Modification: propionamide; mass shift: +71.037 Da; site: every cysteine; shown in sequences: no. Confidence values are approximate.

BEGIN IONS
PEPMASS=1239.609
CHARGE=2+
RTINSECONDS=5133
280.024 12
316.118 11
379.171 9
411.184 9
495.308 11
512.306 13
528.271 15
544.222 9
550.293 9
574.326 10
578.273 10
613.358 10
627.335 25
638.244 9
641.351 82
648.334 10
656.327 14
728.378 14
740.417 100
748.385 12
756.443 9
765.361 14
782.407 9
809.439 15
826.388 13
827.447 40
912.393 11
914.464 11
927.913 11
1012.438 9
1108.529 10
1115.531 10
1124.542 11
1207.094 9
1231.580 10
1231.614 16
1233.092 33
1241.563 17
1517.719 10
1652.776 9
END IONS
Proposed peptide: LVEEGIVSPSDLDLVM[+15.9949]SEGLGM[+15.9949]R, probability 90%
Modified residues: oxidation on M16 and oxidation on M22 | Calculated monoisotopic mass: 2477.2029 Da | Bond coverage: 8 of 22 | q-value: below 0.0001 | Protein's organism: Homo sapiens | Precursor neutral mass: 2477.203 Da
Fragment annotation: 740.417 b7, 641.351 b6, 827.447 b8, 809.439 b8-18, 528.271 b5, 765.361 y7, 826.388 y15^2, 912.393 y8, 1124.542 y10, 613.358 a6, 379.171 y3

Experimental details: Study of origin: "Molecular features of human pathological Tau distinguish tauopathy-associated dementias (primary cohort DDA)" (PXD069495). The sample comes from Homo sapiens. Experimental condition: material: cerebral cortex; clinical group: chronic traumatic encephalopathy; extract: sarkosyl-insoluble fraction. Enzyme: trypsin. Recorded on timsTOF Pro.